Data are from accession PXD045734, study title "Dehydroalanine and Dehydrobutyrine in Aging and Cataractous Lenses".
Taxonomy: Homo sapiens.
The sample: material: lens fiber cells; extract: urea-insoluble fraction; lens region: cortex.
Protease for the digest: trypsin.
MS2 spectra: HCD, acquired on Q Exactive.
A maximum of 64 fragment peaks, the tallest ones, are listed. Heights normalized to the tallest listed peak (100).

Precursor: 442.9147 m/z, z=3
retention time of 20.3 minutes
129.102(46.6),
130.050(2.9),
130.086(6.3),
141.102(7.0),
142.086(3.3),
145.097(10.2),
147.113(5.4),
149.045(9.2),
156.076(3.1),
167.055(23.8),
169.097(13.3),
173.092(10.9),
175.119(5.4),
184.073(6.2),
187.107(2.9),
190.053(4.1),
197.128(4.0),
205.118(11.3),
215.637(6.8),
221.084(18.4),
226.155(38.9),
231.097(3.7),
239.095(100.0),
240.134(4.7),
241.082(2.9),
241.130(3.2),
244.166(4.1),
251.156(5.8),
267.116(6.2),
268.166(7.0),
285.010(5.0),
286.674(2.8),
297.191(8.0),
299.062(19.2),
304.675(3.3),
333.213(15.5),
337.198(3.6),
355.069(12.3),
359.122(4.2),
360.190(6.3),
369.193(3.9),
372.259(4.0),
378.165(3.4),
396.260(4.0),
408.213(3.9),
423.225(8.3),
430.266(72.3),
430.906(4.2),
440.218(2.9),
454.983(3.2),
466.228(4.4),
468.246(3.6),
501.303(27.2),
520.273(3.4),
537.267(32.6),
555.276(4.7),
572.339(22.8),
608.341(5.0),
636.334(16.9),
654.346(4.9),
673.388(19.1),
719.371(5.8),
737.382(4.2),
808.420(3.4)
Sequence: EEKPAVTAAPK[+58.0055]K - moderate
Observed mass: 1325.722 Da
Annotation:
430.266  y3
129.102  y1-H2O
537.267  b5-H2O
501.303  y4
572.339  y5
673.388  y6
636.334  b6-H2O
333.213  y2
297.191  int. KPA
268.166  int. PAV
215.637  y3++
130.086  y1-NH3
251.156  y4++
147.113  y1
654.346  b6
555.276  b5
240.134  int. AAP
466.228  b4-H2O
737.382  b7-H2O
396.260  int. KPAV
369.193  b7-H2O++
231.097  a2
337.198  y6++
808.420  b8-H2O
241.082  b2-H2O
286.674  y5++